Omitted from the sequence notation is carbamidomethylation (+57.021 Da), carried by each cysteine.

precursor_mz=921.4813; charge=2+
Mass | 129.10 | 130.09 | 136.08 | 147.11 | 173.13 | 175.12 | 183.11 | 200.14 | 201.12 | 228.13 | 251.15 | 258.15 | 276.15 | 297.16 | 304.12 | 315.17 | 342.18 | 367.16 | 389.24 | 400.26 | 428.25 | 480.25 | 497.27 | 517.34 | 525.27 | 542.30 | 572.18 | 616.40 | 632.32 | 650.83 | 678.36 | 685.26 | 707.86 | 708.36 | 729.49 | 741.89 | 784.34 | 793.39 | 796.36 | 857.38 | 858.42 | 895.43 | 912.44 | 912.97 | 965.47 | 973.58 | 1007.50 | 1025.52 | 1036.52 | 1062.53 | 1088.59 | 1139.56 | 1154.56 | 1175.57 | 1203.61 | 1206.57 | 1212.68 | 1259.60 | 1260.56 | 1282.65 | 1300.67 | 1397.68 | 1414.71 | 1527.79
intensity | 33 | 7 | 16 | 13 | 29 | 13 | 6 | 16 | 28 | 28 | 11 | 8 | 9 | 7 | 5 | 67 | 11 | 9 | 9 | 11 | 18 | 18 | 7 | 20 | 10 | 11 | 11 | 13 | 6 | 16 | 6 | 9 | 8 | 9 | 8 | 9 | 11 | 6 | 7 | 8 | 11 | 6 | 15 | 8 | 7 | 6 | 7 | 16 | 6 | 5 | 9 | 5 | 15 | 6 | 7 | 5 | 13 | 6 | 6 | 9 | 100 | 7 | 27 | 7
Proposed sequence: SLNLNPDDEDIVKIEK
Probability correct: 99%
Modified residues: none
Chemical formula: C79H132N20O30
Mass error: +3.4 ppm
Backbone bonds with an ion: 12 of 15
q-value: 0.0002
Annotated peaks:
- y11, 1300.67
- b3, 315.17
- y1-H2O, 129.10
- a2, 173.13
- b2, 201.12
- internal LN, 228.13
- y12, 1414.71
- y4, 517.34
- b4, 428.25
- internal LN-CO, 200.14
- y11++, 650.83
- y1, 147.11
- y5, 616.40
- b5, 542.30
- internal NLN, 342.18
- a4, 400.26
- internal PDDED, 572.18
- b5-NH3, 525.27
- internal PDDEDI, 685.26
- y11-H2O, 1282.65
- y2, 276.15
- y3, 389.24
- y12++ M+1, 708.36
- y9, 1088.59
- precursor-NH3++, 912.97
- y2-H2O, 258.15
- y12++, 707.86
- y6, 729.49
- y10, 1203.61
- b3-H2O, 297.16
- y13, 1527.79
- y1-NH3, 130.09
- y12-NH3, 1397.68
- b2-H2O, 183.11

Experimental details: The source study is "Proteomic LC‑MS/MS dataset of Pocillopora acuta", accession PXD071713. The sample comes from Pocillopora acuta. The study asks which coral proteins change at the onset of metamorphosis, from swimming planula to the metamorphosis-committed settler (stage 4). Pools of larvae from distinct brooding Pocillopora acuta parent colonies were sampled at both stages to consider maternal carry-over effects. Sample details: material: whole larvae (pool of 10); time: stage 4 settler. Proteins were proteolysed with trypsin. MS/MS on Q Exactive HF, fragmentation by HCD.